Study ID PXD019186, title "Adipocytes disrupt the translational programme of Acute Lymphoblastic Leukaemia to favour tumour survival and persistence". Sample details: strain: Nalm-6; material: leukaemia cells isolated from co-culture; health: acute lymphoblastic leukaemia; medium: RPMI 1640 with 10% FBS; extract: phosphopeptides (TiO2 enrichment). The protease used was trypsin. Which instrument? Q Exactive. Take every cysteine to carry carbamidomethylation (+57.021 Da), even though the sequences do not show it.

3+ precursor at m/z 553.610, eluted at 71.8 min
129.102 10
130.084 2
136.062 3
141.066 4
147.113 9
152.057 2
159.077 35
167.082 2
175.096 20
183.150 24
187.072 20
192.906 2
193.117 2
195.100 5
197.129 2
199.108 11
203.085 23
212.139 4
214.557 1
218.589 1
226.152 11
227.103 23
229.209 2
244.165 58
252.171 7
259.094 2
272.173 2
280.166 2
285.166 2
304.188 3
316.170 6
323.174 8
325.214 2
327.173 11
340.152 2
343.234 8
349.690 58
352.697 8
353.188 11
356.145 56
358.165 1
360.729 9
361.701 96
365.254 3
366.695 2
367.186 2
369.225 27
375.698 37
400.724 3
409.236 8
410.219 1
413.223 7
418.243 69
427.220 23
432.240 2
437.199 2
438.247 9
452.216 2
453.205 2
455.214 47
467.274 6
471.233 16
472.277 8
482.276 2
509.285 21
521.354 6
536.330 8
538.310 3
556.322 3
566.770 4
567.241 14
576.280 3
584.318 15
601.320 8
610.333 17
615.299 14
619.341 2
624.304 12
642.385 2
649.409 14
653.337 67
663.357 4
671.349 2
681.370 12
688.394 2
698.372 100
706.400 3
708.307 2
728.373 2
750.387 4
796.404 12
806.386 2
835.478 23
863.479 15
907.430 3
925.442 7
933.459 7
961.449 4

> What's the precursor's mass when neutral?
The value is 1657.808 Da, the product of (m/z − 1.00728) and 3.

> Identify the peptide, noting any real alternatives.
1. DAQRLS[+79.9663]PIPEEVPK, firm

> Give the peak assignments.
mz,ion
129.102,y1-H2O+
147.113,y1+
159.077,a2+
187.072,b2+
244.165,y2+
327.173,b6-H3PO4++
343.234,y3+
349.690,y6++
356.145,PEE internal
375.698,b7-H3PO4++
432.240,b8-H3PO4++
455.214,PEEV internal
471.233,b4+
472.277,y4+
556.322,a5+
584.318,b5+
601.320,y5+
653.337,b6-H3PO4+
698.372,y6+
728.373,y12-NH3++
750.387,b7-H3PO4+
863.479,b8-H3PO4+
933.459,a8+
961.449,b8+

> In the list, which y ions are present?
y1, y2, y3, y4, y5 and y6.

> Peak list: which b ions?
b2, b4, b5 and b8.